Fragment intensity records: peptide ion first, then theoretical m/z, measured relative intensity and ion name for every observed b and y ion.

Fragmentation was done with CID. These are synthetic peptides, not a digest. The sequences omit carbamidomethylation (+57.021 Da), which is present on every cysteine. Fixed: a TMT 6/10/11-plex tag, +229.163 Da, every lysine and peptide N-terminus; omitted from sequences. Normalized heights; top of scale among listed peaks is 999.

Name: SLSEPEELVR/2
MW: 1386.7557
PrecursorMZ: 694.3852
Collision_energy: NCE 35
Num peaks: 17
274.187 20 y(2)+
317.202 170 b(1)+
387.271 190 y(3)+
430.286 150 b(2)+
516.314 340 y(4)+
517.318 210 b(3)+
645.357 70 y(5)+
646.361 999 b(4)+
742.409 899 y(6)+
743.414 220 b(5)+
871.452 100 y(7)+
872.456 330 b(6)+
958.484 270 y(8)+
1001.499 410 b(7)+
1071.568 160 y(9)+
1114.583 240 b(8)+
1213.651 290 b(9)+

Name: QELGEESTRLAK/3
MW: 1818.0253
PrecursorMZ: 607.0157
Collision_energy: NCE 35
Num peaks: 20
358.229 187 b(1)+
358.753 31 y(4)++
376.276 250 y(1)+
409.276 62 y(5)++
447.313 468 y(2)+
452.793 999 y(6)++
487.271 406 b(2)+
517.314 687 y(7)++
560.397 468 y(3)+
581.835 31 y(8)++
600.355 94 b(3)+
630.325 281 b(9)++
657.377 156 b(4)+
666.888 375 y(10)++
686.867 62 b(10)++
722.386 187 b(11)++
731.409 656 y(11)++
786.419 718 b(5)+
915.462 375 b(6)+
1002.494 62 b(7)+

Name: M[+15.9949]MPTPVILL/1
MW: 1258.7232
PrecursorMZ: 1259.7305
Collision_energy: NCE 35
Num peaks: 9
377.206 30 b(1)+
508.246 140 b(2)+
554.391 30 y(5)+
706.347 230 b(4)+
752.492 110 y(7)+
883.532 110 y(8)+
902.468 470 b(6)+
1015.552 659 b(7)+
1128.636 999 b(8)+

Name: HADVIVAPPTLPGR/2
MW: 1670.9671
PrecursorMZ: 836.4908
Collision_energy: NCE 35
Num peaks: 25
329.193 80 y(3)+
367.229 180 b(1)+
438.266 130 b(2)+
442.277 30 y(4)+
553.293 999 b(3)+
617.861 20 y(12)++
640.378 50 y(6)+
652.362 410 b(4)+
653.380 130 y(13)++
720.924 100 b(12)++
737.430 869 y(7)+
749.435 20 b(13)++
765.446 420 b(5)+
808.468 410 y(8)+
864.514 450 b(6)+
907.536 340 y(9)+
935.551 719 b(7)+
1020.620 340 y(10)+
1032.604 10 b(8)+
1119.688 699 y(11)+
1230.704 20 b(10)+
1234.715 170 y(12)+
1305.753 250 y(13)+
1343.788 30 b(11)+
1497.863 20 b(13)+

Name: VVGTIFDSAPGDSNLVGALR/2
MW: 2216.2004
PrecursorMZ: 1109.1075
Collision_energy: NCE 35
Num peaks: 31
329.239 80 b(1)+
416.262 40 y(4)+
428.307 140 b(2)+
485.328 90 b(3)+
515.330 20 y(5)+
585.317 20 y(12)++
586.376 210 b(4)+
628.414 30 y(6)+
699.460 270 b(5)+
742.457 20 y(7)+
829.489 959 y(8)+
846.529 170 b(6)+
944.516 50 y(9)+
961.556 999 b(7)+
1001.537 30 y(10)+
1048.588 210 b(8)+
1098.590 400 y(11)+
1119.625 180 b(9)+
1169.627 140 y(12)+
1256.659 989 y(13)+
1273.699 10 b(11)+
1371.686 170 y(14)+
1388.726 370 b(12)+
1518.755 310 y(15)+
1589.801 20 b(14)+
1631.839 80 y(16)+
1702.885 20 b(15)+
1732.886 40 y(17)+
1789.908 140 y(18)+
1801.953 30 b(16)+
1888.976 130 y(19)+

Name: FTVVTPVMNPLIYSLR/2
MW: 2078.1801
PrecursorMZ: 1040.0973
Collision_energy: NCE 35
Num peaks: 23
377.239 140 b(1)+
478.286 270 b(2)+
538.298 40 y(4)+
577.355 410 b(3)+
651.382 20 y(5)+
676.423 509 b(4)+
777.471 450 b(5)+
861.519 120 y(7)+
973.592 80 b(7)+
975.562 80 y(8)+
1104.632 50 b(8)+
1106.603 80 y(9)+
1205.671 30 y(10)+
1218.675 120 b(9)+
1302.724 999 y(11)+
1403.771 559 y(12)+
1428.812 20 b(11)+
1502.840 370 y(13)+
1541.896 20 b(12)+
1601.908 110 y(14)+
1702.956 140 y(15)+
1704.960 20 b(13)+
1905.076 10 b(15)+

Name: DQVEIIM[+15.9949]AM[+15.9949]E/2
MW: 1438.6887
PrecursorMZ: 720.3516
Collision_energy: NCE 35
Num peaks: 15
295.096 136 y(2)+
345.197 227 b(1)+
366.133 272 y(3)+
513.168 477 y(4)+
572.324 136 b(3)+
626.252 386 y(5)+
701.367 227 b(4)+
739.336 114 y(6)+
814.451 613 b(5)+
868.379 91 y(7)+
927.535 999 b(6)+
967.448 23 y(8)+
1074.570 522 b(7)+
1095.506 182 y(9)+
1145.607 341 b(8)+

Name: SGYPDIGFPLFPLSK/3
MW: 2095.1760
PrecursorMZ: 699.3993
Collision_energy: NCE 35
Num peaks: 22
337.226 130 y(4)++
376.276 220 y(1)+
410.760 130 y(5)++
463.308 130 y(2)+
515.829 769 y(7)++
537.287 30 b(3)+
576.392 60 y(3)+
589.363 50 y(8)++
617.873 60 y(9)++
634.340 70 b(4)+
673.445 999 y(4)+
674.416 330 y(10)++
731.929 10 y(11)++
749.367 30 b(5)+
820.513 100 y(5)+
862.451 130 b(6)+
919.472 130 b(7)+
933.597 20 y(6)+
1030.650 160 y(7)+
1066.541 529 b(8)+
1276.677 70 b(10)+
1423.746 80 b(11)+

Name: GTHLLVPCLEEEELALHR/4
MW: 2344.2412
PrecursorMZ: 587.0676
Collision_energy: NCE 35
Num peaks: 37
263.153 80 b(3)++
305.195 30 y(5)++
312.178 30 y(2)+
319.695 310 b(4)++
369.716 20 y(6)++
376.237 380 b(5)++
388.239 20 b(2)+
425.262 60 y(3)+
425.771 280 b(6)++
474.297 10 b(7)++
496.299 90 y(4)+
498.759 20 y(8)++
499.245 190 y(12)+++
525.298 220 b(3)+
532.268 30 y(13)+++
554.313 60 b(8)++
607.657 10 y(15)+++
609.383 50 y(5)+
610.855 40 b(9)++
638.382 50 b(4)+
675.376 70 b(10)++
699.838 30 y(11)++
724.384 30 b(17)+++
738.426 40 y(6)+
739.897 100 b(11)++
748.364 999 y(12)++
751.466 30 b(5)+
797.898 260 y(13)++
804.419 50 b(12)++
850.535 130 b(6)+
854.440 190 y(14)++
867.468 20 y(7)+
868.940 130 b(13)++
910.982 20 y(15)++
925.482 10 b(14)++
961.001 20 b(15)++
996.511 20 y(8)+

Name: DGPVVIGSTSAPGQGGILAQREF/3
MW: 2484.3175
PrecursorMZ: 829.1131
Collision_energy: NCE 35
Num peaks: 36
345.197 113 b(1)+
451.230 132 y(3)+
499.271 38 b(3)+
559.801 57 y(10)++
579.289 283 y(4)+
588.312 57 y(11)++
598.340 754 b(4)+
636.838 999 y(12)++
650.326 434 y(5)+
672.357 226 y(13)++
697.408 547 b(5)+
763.410 415 y(6)+
766.397 132 y(15)++
809.913 245 y(16)++
810.492 490 b(6)+
838.424 38 y(17)++
867.514 132 b(7)+
876.494 57 y(7)+
894.966 94 y(18)++
933.515 151 y(8)+
944.500 75 y(19)++
954.546 377 b(8)+
990.537 264 y(9)+
994.034 75 y(20)++
1042.560 38 y(21)++
1055.593 170 b(9)+
1071.071 113 y(22)++
1096.105 415 b(21)++
1118.595 132 y(10)+
1142.625 113 b(10)+
1160.627 19 b(22)++
1175.617 38 y(11)+
1213.663 679 b(11)+
1272.670 811 y(12)+
1343.707 94 y(13)+
1430.739 38 y(14)+

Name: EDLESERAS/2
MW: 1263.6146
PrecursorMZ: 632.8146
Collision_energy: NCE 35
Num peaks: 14
333.188 150 y(3)+
359.213 110 b(1)+
462.231 30 y(4)+
474.240 819 b(2)+
544.775 999 b(7)++
549.263 390 y(5)+
580.293 310 b(8)++
587.324 180 b(3)+
678.305 60 y(6)+
716.366 579 b(4)+
791.389 699 y(7)+
803.398 130 b(5)+
906.416 150 y(8)+
932.441 280 b(6)+

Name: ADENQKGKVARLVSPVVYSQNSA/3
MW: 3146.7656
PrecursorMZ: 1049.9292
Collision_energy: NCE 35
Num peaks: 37
416.234 110 b(2)+
506.221 20 y(5)+
545.277 30 b(3)+
572.822 20 b(6)++
659.320 30 b(4)+
669.284 80 y(6)+
768.352 50 y(7)+
779.961 90 b(8)++
787.378 30 b(5)+
795.436 20 y(15)++
829.496 80 b(9)++
865.014 30 b(10)++
867.421 10 y(8)+
943.065 190 b(11)++
964.473 90 y(9)+
974.065 60 y(16)++
999.607 340 b(12)++
1002.576 90 y(17)++
1092.657 170 b(14)++
1141.183 40 b(15)++
1144.636 30 b(6)+
1150.574 10 y(11)+
1181.205 10 y(18)++
1190.718 649 b(16)++
1201.658 10 b(7)+
1240.252 999 b(17)++
1245.234 20 y(19)++
1302.255 90 y(20)++
1321.783 430 b(18)++
1365.299 130 b(19)++
1366.777 140 y(21)++
1419.759 40 y(13)+
1424.290 30 y(22)++
1429.329 90 b(20)++
1486.350 60 b(21)++
1490.796 30 y(14)+
1589.865 10 y(15)+

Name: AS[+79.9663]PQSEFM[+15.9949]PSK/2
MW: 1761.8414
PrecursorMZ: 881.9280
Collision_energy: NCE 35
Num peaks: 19
301.207 60 b(1)+
376.276 100 y(1)+
463.308 30 y(2)+
468.206 320 b(2)+
560.361 519 y(3)+
648.329 10 y(9)++
693.317 130 b(4)+
707.396 120 y(4)+
731.828 10 y(10)++
854.464 220 y(5)+
909.392 70 b(6)+
983.507 110 y(6)+
1056.460 120 b(7)+
1070.539 150 y(7)+
1203.495 250 b(8)+
1295.650 999 y(9)+
1300.548 20 b(9)+
1387.580 20 b(10)+
1462.649 10 y(10)+

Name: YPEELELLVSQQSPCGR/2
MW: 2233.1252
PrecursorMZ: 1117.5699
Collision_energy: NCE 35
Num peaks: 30
392.171 30 y(3)+
393.234 340 b(1)+
489.224 130 y(4)+
490.286 40 b(2)+
576.256 130 y(5)+
619.329 140 b(3)+
687.346 60 y(12)++
704.314 90 y(6)+
748.371 220 b(4)+
832.373 140 y(7)+
861.456 160 b(5)+
872.930 10 y(15)++
919.405 599 y(8)+
921.457 50 y(16)++
990.498 410 b(6)+
1018.473 400 y(9)+
1131.557 250 y(10)+
1216.666 310 b(8)+
1244.642 280 y(11)+
1315.735 390 b(9)+
1373.684 170 y(12)+
1402.767 90 b(10)+
1486.768 240 y(13)+
1530.825 40 b(11)+
1615.811 210 y(14)+
1658.884 80 b(12)+
1744.853 30 y(15)+
1745.916 100 b(13)+
1841.906 999 y(16)+
1842.969 629 b(14)+